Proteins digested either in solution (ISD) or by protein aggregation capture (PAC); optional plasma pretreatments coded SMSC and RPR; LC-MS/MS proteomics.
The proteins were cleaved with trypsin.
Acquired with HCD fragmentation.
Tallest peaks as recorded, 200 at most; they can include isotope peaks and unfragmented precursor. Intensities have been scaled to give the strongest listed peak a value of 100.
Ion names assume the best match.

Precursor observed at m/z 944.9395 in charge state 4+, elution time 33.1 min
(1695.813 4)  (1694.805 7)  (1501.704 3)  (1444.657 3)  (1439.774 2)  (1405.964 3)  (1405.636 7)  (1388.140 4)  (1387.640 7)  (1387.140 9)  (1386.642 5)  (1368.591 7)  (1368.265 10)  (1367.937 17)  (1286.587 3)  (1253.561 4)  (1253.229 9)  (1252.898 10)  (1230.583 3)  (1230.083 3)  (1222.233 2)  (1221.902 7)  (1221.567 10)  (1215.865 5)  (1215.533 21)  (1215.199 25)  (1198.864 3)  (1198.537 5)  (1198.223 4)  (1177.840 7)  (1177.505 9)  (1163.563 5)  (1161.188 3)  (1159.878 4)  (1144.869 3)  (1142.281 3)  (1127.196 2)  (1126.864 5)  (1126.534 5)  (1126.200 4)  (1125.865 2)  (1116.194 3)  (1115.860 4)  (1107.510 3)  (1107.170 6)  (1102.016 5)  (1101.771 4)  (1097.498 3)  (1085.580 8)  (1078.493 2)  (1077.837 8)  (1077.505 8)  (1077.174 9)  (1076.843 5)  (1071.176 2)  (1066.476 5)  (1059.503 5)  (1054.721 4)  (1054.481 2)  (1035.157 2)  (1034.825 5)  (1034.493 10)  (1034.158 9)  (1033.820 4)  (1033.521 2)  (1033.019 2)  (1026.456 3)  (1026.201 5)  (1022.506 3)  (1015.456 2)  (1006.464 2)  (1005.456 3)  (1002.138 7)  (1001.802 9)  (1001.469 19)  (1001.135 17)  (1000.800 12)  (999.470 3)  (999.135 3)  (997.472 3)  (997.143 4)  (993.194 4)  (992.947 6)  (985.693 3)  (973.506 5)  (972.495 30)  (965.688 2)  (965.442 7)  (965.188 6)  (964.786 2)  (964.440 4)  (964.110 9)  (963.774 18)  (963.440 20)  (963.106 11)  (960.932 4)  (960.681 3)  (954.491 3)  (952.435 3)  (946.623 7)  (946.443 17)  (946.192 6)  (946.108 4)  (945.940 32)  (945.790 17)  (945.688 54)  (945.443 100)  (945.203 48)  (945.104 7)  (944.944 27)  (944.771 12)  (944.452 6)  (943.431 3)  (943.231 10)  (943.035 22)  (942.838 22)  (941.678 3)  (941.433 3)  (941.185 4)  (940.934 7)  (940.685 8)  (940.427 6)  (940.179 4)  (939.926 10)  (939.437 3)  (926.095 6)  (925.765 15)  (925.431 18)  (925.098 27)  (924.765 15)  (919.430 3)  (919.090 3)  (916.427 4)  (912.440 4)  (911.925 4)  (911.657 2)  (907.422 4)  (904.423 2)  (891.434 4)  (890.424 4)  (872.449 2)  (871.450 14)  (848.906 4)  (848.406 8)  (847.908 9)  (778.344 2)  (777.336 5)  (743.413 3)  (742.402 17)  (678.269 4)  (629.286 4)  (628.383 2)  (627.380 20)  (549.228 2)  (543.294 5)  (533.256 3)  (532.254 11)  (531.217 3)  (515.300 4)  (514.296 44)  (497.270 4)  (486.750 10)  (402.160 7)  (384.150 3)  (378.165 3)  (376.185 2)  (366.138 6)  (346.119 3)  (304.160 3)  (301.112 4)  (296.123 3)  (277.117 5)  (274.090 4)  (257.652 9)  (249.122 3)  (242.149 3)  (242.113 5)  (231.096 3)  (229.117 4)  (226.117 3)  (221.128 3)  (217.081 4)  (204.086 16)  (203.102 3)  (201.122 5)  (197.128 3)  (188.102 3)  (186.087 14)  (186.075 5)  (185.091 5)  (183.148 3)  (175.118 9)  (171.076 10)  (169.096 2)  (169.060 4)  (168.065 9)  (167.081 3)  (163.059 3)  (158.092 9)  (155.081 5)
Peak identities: 532.254 -> y5; 1694.805 -> y15; 847.908 -> y15++; 1033.019 -> y18++; 1230.083 -> y21++; 1386.642 -> y24++; 924.765 -> y24+++; 963.106 -> y25+++; 1000.800 -> y26+++; 1033.820 -> y27+++; 1076.843 -> y28+++; 1125.865 -> y29+++; 1221.567 -> y32+++; 916.427 -> y32++++; 186.087 -> b2; 301.112 -> b3; 402.160 -> b4; 549.228 -> b5; 678.269 -> b6; 777.336 -> b7; 890.424 -> b8; 1005.456 -> b9; 201.122 -> y2-NH3; 169.060 -> b2-NH3; 384.150 -> b4-H2O; 531.217 -> b5-H2O; 158.092 -> a2; 940.685 -> precursor-NH3++++; 376.185 -> internal-FEV; 378.165 -> internal-TFE; 533.256 -> y5 M+1; 778.344 -> b7 M+1; 848.406 -> y15++ M+1; 848.906 -> y15++ M+2; 891.434 -> b8 M+1; 925.098 -> y24+++ M+1; 925.431 -> y24+++ M+2; 925.765 -> y24+++ M+3; 940.934 -> precursor-NH3++++ M+1; 941.185 -> precursor-NH3++++ M+2; 941.433 -> precursor-NH3++++ M+3; 963.440 -> y25+++ M+1; 963.774 -> y25+++ M+2; 964.110 -> y25+++ M+3; 1001.135 -> y26+++ M+1; 1001.469 -> y26+++ M+2; 1001.802 -> y26+++ M+3; 1006.464 -> b9 M+1; 1033.521 -> y18++ M+1; 1034.158 -> y27+++ M+1; 1034.493 -> y27+++ M+2; 1034.825 -> y27+++ M+3; 1077.174 -> y28+++ M+1; 1077.505 -> y28+++ M+2; 1077.837 -> y28+++ M+3; 1126.200 -> y29+++ M+1; 1126.534 -> y29+++ M+2; 1126.864 -> y29+++ M+3; 1221.902 -> y32+++ M+1; 1222.233 -> y32+++ M+2; 1230.583 -> y21++ M+1; 1387.140 -> y24++ M+1; 1387.640 -> y24++ M+2; 1388.140 -> y24++ M+3; 1695.813 -> y15 M+1
Ranked matches:
#1 NADTFEVLDPSEC[+57.0215]SFLEKPPSQQSC[+57.0215]HLKPC[+57.0215]GAK (90%)
Formula: C161H250N44O55S3 | Calculated mass: 3775.7280 Da | Error: +0.2 ppm | Intensity explained: 31% | Backbone bonds with an ion: 13 of 32 | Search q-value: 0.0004 | Measured neutral mass: 3775.729 Da